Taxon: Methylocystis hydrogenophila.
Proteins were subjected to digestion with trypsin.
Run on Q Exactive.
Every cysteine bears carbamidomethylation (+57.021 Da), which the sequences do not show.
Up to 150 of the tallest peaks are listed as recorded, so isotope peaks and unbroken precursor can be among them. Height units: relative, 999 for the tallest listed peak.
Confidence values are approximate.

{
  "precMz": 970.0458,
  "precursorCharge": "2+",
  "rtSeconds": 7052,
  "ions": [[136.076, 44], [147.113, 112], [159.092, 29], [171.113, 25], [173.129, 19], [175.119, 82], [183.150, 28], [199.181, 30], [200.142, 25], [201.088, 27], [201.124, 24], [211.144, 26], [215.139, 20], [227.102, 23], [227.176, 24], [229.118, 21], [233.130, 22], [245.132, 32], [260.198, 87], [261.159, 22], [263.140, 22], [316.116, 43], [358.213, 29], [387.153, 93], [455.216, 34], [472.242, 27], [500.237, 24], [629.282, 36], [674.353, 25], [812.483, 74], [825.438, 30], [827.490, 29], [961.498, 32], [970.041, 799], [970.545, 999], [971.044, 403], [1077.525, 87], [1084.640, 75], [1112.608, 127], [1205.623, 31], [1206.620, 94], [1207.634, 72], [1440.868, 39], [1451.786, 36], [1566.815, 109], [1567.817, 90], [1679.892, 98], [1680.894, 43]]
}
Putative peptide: AEDAIELITRPLEDIIK
Probability: 90%
PTMs: none
Chemical formula: C86H147N21O29
Calculated monoisotopic mass: 1938.0674 Da
Bonds covered: 11 of 16
Residues the ladder does not order: A1-E2, T9-R10, P11-E13
Annotation: 147.113 -> y1 | 183.150 -> internal PL-CO | 199.181 -> internal LI-CO | 201.088 -> b2 | 201.124 -> internal DI-CO | 211.144 -> internal PL | 215.139 -> internal IT | 227.176 -> internal LI | 229.118 -> internal DI | 260.198 -> y2 | 316.116 -> b3 | 387.153 -> b4 | 455.216 -> internal PLED | 472.242 -> a5 | 500.237 -> b5 | 629.282 -> b6 | 827.490 -> y7 | 970.041 -> precursor++ | 970.545 -> precursor++ isotope | 971.044 -> precursor++ 2nd isotope | 1084.640 -> y9 | 1112.608 -> b10 | 1451.786 -> b13 | 1566.815 -> b14 | 1567.817 -> b14 isotope | 1679.892 -> b15 | 1680.894 -> b15 isotope